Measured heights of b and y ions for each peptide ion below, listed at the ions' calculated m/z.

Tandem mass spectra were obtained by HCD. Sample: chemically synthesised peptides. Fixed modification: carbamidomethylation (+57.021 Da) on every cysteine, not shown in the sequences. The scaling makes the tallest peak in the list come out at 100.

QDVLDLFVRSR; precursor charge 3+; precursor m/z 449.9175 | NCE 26
175.1190 1 <y1>
209.6297 1 <y3^2+>
244.0928 5 <b2>
259.1639 1 <y4^2+>
262.1510 1 <y2>
332.6981 6 <y5^2+>
343.1612 2 <b3>
389.2401 57 <y6^2+>
418.2521 1 <y3>
446.7536 96 <y7^2+>
503.2956 100 <y8^2+>
517.3205 1 <y4>
552.8298 39 <y9^2+>
587.3168 1 <b10^2+>
610.3433 19 <y10^2+>
664.3889 1 <y5>
892.4999 1 <y7>

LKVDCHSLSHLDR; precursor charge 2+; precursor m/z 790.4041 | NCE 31
175.1190 60 <y1>
242.1863 31 <b2>
290.1459 17 <y2>
341.2547 19 <b3>
403.2299 14 <y3>
456.2816 22 <b4>
482.7516 9 <y8^2+>
540.2889 20 <y4>
562.7669 24 <y9^2+>
616.3123 11 <b5>
620.2804 40 <y10^2+>
627.3209 32 <y5>
645.8348 3 <b11^2+>
669.8146 100 <y11^2+>
703.3483 4 <b12^2+>
733.8621 47 <y12^2+>
740.4050 22 <y6>
753.3712 19 <b6>
827.4370 64 <y7>
840.4033 9 <b7>
953.4873 10 <b8>
964.4959 41 <y8>
1040.5193 4 <b9>
1124.5266 51 <y9>
1177.5782 5 <b10>
1239.5535 51 <y10>
1290.6624 5 <b11>
1338.6219 33 <y11>
1405.6892 25 <b12>

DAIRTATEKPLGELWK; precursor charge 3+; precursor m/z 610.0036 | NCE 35
147.1128 38 <y1>
187.0713 9 <b2>
279.1557 1 <b5^2+>
300.1554 16 <b3>
333.1921 35 <y2>
365.1981 1 <b7^2+>
421.7422 64 <y7^2+>
446.2762 15 <y3>
456.2565 13 <b4>
485.7896 6 <y8^2+>
493.7669 2 <b9^2+>
542.2933 14 <b10^2+>
550.3110 2 <y9^2+>
557.3042 8 <b5>
575.3188 4 <y4>
598.8353 4 <b11^2+>
600.8348 2 <y10^2+>
627.3461 1 <b12^2+>
628.3413 22 <b6>
632.3402 46 <y5>
636.3533 1 <y11^2+>
691.8674 7 <b13^2+>
729.3890 29 <b7>
745.4243 33 <y6>
748.4094 9 <b14^2+>
821.4698 2 <y14^2+>
842.4771 100 <y7>
858.4316 85 <b8>
970.5720 4 <y8>
986.5266 46 <b9>
1099.6146 3 <y9>
1196.6633 1 <b11>

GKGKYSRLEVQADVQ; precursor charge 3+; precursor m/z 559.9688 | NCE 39
147.0764 100 <y1>
186.1237 35 <b2>
243.1452 4 <b3>
246.1448 12 <y2>
371.2401 6 <b4>
389.2219 1 <b7^2+>
445.7640 1 <b8^2+>
510.2853 20 <b9^2+>
534.3035 3 <b5>
559.8195 16 <b10^2+>
621.3355 2 <b6>
623.8488 19 <b11^2+>
659.3673 8 <b12^2+>
716.8808 22 <b13^2+>
766.4150 3 <b14^2+>
777.4366 4 <b7>
890.5207 1 <b8>
1019.5632 13 <b9>
1118.6317 8 <b10>
1246.6902 1 <b11>
1432.7543 9 <b13>

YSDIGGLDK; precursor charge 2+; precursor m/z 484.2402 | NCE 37
147.1128 61 <y1>
251.1026 27 <b2>
262.1397 79 <y2>
366.1296 24 <b3>
375.2238 22 <y3>
432.2453 29 <y4>
489.2667 100 <y5>
602.3508 60 <y6>
717.3777 49 <y7>
804.4098 78 <y8>

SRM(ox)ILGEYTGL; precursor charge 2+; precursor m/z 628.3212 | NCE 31
132.1019 34 <y1>
189.1234 53 <y2>
244.1404 4 <b2>
290.1711 28 <y3>
453.2344 6 <y4>
483.7393 8 <b8^2+>
504.2599 13 <b4>
534.2631 13 <b9^2+>
617.3439 32 <b5>
674.3654 15 <b6>
803.4080 100 <b7>
966.4713 58 <b8>
1067.5190 23 <b9>
1124.5405 16 <b10>

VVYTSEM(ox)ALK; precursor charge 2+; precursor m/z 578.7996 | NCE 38
147.1128 26 <y1>
199.1441 100 <b2>
260.1969 25 <y2>
331.2340 38 <y3>
362.2074 4 <b3>
398.1995 1 <y7^2+>
463.2551 1 <b4>
478.2694 29 <y4>
607.3120 14 <y5>
679.3297 1 <b6>
694.3440 57 <y6>
795.3917 60 <y7>
958.4550 51 <y8>
1057.5234 6 <y9>

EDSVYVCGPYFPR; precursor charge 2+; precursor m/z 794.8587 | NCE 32
175.1190 5 <y1>
245.0768 13 <b2>
272.1717 22 <y2>
332.1089 21 <b3>
419.2401 6 <y3>
431.1772 7 <b4>
448.7078 2 <y7^2+>
498.2420 1 <y8^2+>
582.3035 1 <y4>
594.2406 3 <b5>
679.3562 13 <y5>
693.3090 1 <b6>
736.3777 40 <y6>
896.4083 86 <y7>
995.4767 60 <y8>
1158.5400 100 <y9>
1257.6085 5 <y10>
1344.6405 4 <y11>

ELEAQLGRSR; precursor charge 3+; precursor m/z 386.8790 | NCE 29
175.1190 4 <y1>
209.6297 1 <y3^2+>
238.1404 10 <y4^2+>
243.1339 3 <b2>
262.1510 3 <y2>
294.6824 19 <y5^2+>
358.7117 20 <y6^2+>
394.2303 87 <y7^2+>
458.7516 100 <y8^2+>
475.2736 4 <y4>
515.2936 9 <y9^2+>
588.3576 3 <y5>
716.4162 1 <y6>

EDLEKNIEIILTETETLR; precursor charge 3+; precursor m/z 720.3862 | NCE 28
175.1190 15 <y1>
245.0768 4 <b2>
288.2030 6 <y2>
389.2507 7 <y3>
486.2376 8 <b8^2+>
518.2933 10 <y4>
542.7797 22 <b9^2+>
599.3217 17 <b10^2+>
619.3409 40 <y5>
655.8638 7 <b11^2+>
706.3876 11 <b12^2+>
748.3835 50 <y6>
836.9776 4 <y14^2+>
842.4254 9 <b7>
849.4312 100 <y7>
962.5153 60 <y8>
971.4680 43 <b8>
1015.5544 5 <y17^2+>
1075.5994 15 <y9>
1084.5521 52 <b9>
1197.6361 25 <b10>

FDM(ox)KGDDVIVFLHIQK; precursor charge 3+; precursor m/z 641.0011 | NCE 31
147.1128 12 <y1>
194.6314 1 <y3^2+>
263.1026 7 <b2>
263.1608 1 <y4^2+>
275.1714 13 <y2>
319.7029 5 <y5^2+>
388.2554 17 <y3>
393.2371 17 <y6^2+>
410.1380 6 <b3>
413.1578 17 <b7^2+>
442.7713 19 <y7^2+>
462.6920 16 <b8^2+>
499.3133 4 <y8^2+>
519.2341 10 <b9^2+>
525.3143 45 <y4>
538.2330 2 <b4>
568.7682 2 <b10^2+>
638.3984 41 <y5>
692.3852 4 <y12^2+>
710.2814 6 <b6>
756.4327 8 <y13^2+>
767.3740 5 <b13^2+>
785.4669 100 <y6>
823.9160 2 <b14^2+>
825.3083 36 <b7>
884.5353 96 <y7>
887.9453 4 <b15^2+>
924.3768 84 <b8>
997.6193 20 <y8>
1037.4608 30 <b9>
1136.5293 8 <b10>
1396.6818 2 <b12>